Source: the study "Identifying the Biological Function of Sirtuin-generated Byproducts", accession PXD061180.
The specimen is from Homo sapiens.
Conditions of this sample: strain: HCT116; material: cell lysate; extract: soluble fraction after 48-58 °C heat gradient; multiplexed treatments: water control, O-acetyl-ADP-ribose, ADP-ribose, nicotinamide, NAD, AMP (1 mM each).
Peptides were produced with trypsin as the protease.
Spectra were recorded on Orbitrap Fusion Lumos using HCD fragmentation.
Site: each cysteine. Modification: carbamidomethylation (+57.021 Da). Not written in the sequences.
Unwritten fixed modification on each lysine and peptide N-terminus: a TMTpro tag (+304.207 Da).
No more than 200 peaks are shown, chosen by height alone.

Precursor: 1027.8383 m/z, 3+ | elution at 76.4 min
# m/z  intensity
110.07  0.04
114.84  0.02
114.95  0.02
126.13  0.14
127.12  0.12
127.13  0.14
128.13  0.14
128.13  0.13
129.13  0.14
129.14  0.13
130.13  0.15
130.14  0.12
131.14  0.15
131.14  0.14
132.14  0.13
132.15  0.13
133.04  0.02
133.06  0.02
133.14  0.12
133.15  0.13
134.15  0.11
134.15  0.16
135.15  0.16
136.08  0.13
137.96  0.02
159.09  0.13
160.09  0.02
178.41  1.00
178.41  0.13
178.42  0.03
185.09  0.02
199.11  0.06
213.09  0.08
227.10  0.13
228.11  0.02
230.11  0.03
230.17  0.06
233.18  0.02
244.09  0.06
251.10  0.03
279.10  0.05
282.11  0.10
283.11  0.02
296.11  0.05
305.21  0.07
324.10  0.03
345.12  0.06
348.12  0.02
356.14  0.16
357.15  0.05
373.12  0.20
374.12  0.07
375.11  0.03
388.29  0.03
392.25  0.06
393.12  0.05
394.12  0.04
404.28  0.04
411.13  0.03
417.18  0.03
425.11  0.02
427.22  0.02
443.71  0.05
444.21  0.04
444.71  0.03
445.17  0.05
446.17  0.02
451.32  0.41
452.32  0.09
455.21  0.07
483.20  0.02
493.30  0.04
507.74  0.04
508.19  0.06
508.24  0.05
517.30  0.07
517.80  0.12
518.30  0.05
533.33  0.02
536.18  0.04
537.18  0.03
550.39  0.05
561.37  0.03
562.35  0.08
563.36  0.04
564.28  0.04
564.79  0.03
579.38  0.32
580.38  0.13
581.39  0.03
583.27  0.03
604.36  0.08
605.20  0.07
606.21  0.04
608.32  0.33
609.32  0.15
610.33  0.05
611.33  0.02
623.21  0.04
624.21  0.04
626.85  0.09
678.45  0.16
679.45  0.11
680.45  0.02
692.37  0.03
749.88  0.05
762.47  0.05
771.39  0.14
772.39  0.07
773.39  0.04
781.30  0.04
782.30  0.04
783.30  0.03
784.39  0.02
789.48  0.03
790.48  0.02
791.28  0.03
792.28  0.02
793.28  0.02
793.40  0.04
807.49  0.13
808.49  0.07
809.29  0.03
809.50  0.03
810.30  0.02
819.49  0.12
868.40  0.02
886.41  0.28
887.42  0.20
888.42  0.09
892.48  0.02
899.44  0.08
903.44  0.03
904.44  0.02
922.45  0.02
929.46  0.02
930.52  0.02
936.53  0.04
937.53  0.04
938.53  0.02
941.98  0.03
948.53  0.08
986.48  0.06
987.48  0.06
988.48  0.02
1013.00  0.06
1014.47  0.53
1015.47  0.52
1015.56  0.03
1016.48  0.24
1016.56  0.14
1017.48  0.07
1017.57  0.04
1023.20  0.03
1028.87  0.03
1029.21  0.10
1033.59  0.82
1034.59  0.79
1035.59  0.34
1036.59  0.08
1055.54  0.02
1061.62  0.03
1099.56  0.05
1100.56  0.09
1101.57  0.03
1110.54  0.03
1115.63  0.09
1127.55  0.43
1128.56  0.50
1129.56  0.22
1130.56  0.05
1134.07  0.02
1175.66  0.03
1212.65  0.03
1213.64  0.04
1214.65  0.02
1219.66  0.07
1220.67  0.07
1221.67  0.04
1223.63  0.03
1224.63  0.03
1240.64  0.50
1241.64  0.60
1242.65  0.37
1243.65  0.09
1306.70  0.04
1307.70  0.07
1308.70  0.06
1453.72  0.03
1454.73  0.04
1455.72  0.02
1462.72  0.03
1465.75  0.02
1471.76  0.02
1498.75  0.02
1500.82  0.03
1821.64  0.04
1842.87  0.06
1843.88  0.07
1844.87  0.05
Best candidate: STDYDQILPDCYSWPEEVQK - 99%
Mods: only the fixed ones | Error: -0.1 ppm | Matched intensity: 75% | Cleavages seen: 16 of 19 | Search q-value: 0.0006 | Cleavage: one end was not made by the enzyme
Interpreted peaks:
y1 451.32
y2 579.38
y3 678.45
y4 807.49
y5 936.53
y6 1033.59
y6 2+ 517.30
y7 1219.66
y8 1306.70
b1 392.25
b2 493.30
b3 608.32
b4 771.39
b5 886.41
b6 1014.47
b7 1127.55
b8 1240.64
y2-H2O 561.37
y2-NH3 562.35
y4-H2O 789.48
y6-NH3 1016.56
b5-H2O 868.40
a6 986.48
a7 1099.56
a8 1212.65
internal PD-CO 185.09
internal PE-CO 199.11
internal PD 213.09
internal PE 227.10
internal DQ 244.09
internal YS 251.10
internal DY 279.10
internal CY-CO 296.11
internal CY 324.10
internal PEE 356.14
internal PDC 373.12
internal CYS-H2O 393.12
internal DYD 394.12
internal CYS 411.13
internal PEEV 455.21
internal PDCY 536.18
internal PEEVQ 583.27
internal PDCYS 623.21
internal PDCYSW 809.29
C(cam) immonium 133.04
Y immonium 136.08
W immonium 159.09
cleaved tag 305.21
reporter ion 126.13
reporter ion 127.12
reporter ion 127.13
reporter ion 128.13
reporter ion 128.13
reporter ion 129.13
reporter ion 129.14
reporter ion 130.13
reporter ion 130.14
reporter ion 131.14
reporter ion 131.14
reporter ion 132.14
reporter ion 132.15
reporter ion 133.14
reporter ion 133.15
reporter ion 134.15
reporter ion 134.15
reporter ion 135.15
W immonium isotope 160.09
internal PE isotope 228.11
internal PEE isotope 357.15
internal PDC isotope 374.12
y1 isotope 452.32
internal PDCY isotope 537.18
y2-NH3 isotope 563.36
y2 isotope 580.38
y2 2nd isotope 581.39
b3 isotope 609.32
b3 2nd isotope 610.33
b3 3rd isotope 611.33
y3 isotope 679.45
y3 2nd isotope 680.45
b4 isotope 772.39
b4 2nd isotope 773.39
y4-H2O isotope 790.48
y4 isotope 808.49
y4 2nd isotope 809.50
internal PDCYSW isotope 810.30
b5 isotope 887.42
b5 2nd isotope 888.42
y5 isotope 937.53
y5 2nd isotope 938.53
a6 isotope 987.48
a6 2nd isotope 988.48
b6 isotope 1015.47
b6 2nd isotope 1016.48
b6 3rd isotope 1017.48
y6-NH3 isotope 1017.57
y6 isotope 1034.59
y6 2nd isotope 1035.59
y6 3rd isotope 1036.59
b7 isotope 1128.56
b7 2nd isotope 1129.56
b7 3rd isotope 1130.56
a8 isotope 1213.64
a8 2nd isotope 1214.65
y7 isotope 1220.67
y7 2nd isotope 1221.67
b8 isotope 1241.64
b8 2nd isotope 1242.65
b8 3rd isotope 1243.65